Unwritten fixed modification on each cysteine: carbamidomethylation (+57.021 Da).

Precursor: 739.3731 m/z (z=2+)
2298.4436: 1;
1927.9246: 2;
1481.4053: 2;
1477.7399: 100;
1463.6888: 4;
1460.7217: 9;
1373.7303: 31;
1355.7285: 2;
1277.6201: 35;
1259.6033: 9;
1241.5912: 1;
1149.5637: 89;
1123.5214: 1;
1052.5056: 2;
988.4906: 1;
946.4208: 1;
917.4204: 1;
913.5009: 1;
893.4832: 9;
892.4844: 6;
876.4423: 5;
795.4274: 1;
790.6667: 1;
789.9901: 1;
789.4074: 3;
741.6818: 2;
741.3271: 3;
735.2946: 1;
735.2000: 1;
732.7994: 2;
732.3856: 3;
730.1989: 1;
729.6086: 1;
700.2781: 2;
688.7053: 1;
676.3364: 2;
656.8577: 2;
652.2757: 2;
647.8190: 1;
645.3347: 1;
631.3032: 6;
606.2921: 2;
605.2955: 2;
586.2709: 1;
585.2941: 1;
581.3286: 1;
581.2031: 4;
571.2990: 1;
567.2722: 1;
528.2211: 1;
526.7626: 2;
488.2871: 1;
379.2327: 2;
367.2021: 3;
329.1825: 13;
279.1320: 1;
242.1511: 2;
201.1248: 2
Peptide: SIQPCPDVK[hydroxyisobutyryl]YGK (high, 90%)
Modified residues: hydroxyisobutyrylation on K9
Theoretical neutral mass: 1476.7283 Da
Mass error: +2.3 ppm
Bond coverage: 7 of 11
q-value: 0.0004
From protein: Transitional endoplasmic reticulum ATPase (Vcp, Q01853)
Position in protein: 101-112
Species: Mus musculus
Neutral mass: 1476.732 Da
Cleavage: one end was not made by the enzyme
Order taken from the database: S1-I2, D7-V8, Y10-K12
Annotated peaks:
mz,ion
201.1248,b2
242.1511,internal IQ
329.1825,b3
367.2021,y3
526.7626,y8^2
581.3286,y4
586.2709,b5
795.4274,y6
892.4844,y7
1052.5056,y8
1149.5637,y9
1259.6033,y10-18
1277.6201,y10
1477.7399,parent

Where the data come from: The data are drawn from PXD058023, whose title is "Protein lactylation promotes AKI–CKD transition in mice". Organism of origin: Mus musculus. Recorded for this sample: material: kidney. The protease here was trypsin. Note that the instrument was timsTOF Pro. Where isotope peaks gave a fragment's charge, it was converted to its singly charged m/z.